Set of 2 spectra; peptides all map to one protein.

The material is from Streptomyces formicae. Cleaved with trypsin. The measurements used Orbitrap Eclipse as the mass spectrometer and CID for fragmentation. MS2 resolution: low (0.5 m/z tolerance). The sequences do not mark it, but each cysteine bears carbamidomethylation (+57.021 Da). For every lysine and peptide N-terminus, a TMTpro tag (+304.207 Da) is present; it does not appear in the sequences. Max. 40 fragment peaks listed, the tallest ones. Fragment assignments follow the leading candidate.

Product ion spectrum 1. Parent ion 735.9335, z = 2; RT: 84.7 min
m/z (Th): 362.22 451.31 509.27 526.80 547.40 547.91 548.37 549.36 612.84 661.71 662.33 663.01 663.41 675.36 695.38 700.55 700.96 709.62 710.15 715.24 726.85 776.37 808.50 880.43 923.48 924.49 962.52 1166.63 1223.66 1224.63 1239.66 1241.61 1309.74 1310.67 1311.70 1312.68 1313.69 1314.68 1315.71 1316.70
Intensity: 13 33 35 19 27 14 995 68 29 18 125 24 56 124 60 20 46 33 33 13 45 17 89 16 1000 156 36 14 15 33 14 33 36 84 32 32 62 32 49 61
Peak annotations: 923.48 b5, 548.37 y2, 924.49 b5 M+1, 808.50 b4, 549.36 y2 M+1, 695.38 b3, 663.41 y3, 726.85 parent-H2O^2, 962.52 y5, 509.27 b2, 451.31 y1, 362.22 b1
Hits:
1. GFWLDPK 99%

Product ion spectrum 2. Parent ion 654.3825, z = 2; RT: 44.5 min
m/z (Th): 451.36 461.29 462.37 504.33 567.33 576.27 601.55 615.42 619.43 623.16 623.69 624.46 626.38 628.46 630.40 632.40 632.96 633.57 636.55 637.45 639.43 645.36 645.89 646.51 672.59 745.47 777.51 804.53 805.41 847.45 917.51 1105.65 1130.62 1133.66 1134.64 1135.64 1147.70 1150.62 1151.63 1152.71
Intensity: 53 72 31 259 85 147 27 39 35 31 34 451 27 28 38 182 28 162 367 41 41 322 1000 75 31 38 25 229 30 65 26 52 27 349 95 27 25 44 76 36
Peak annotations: 1133.66 b7, 645.36 parent-H2O^2, 504.33 y4, 804.53 b4, 1134.64 b7 M+1, 567.33 b7^2, 461.29 b1, 847.45 y7, 1105.65 a7, 615.42 y5-H2O, 462.37 b1 M+1, 805.41 b4 M+1, 917.51 b5
Hits:
1. RITEISER 95%

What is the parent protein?
ABC transporter ATP-binding protein (KY5_5019, A0A291QEU7).

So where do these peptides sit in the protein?
RITEISER (100-107), GFWLDPK (351-357).

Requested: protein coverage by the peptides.
3% coverage, from 15 of 507 residues.